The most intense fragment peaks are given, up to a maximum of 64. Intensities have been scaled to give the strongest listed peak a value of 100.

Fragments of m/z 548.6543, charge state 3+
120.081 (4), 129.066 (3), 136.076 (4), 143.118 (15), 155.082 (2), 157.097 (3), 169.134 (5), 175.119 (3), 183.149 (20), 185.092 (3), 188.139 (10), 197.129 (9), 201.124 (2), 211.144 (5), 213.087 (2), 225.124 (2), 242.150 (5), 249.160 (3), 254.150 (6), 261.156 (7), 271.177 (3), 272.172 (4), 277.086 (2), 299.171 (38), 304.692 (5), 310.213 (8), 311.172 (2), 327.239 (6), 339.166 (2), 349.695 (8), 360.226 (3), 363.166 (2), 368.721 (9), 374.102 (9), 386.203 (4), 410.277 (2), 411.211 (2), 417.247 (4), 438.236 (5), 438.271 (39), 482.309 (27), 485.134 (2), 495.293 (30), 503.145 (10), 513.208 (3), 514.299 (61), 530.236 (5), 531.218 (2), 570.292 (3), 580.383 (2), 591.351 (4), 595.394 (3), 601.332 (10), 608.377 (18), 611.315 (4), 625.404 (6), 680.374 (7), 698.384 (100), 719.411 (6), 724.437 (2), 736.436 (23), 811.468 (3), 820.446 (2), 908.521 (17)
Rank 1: [Carbamidomethyl]-LQPVLQPLPSPGVGGK [65%]
Measured neutral mass: 1642.941 Da
Ions assigned: 698.38 is y8, 514.30 is y6, 438.27 is int(QPVL), 299.17 is b2, 495.29 is b4, 736.44 is b6, 183.15 is int(PL-CO), 608.38 is b5, 908.52 is y10, 143.12 is a1, 601.33 is y7, 197.13 is int(PV), 310.21 is int(PVL), 349.70 is y8^2+, 680.37 is y8-H2O, 261.16 is y3, 254.15 is int(PGV), 719.41 is b6-NH3, 242.15 is int(LQ), 169.13 is int(PV-CO), 211.14 is int(PL), 438.24 is int(PSPGV), 417.25 is y5, 591.35 is b5-NH3, 185.09 is int(PS), 271.18 is a2, 157.10 is int(GV), 811.47 is y9, 360.23 is y4, 339.17 is int(PSPG), 580.38 is a5, 155.08 is int(PG), 311.17 is int(PGVG)

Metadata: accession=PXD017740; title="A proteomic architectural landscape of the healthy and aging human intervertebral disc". The sample was obtained from Homo sapiens. The sample: material: intervertebral disc; extract: 4M guanidine hydrochloride extract, tryptic peptides; fraction: high pH reversed-phase fraction 2. The enzyme used for digestion was trypsin. Tandem mass spectra were obtained on Orbitrap Fusion Lumos by means of HCD fragmentation.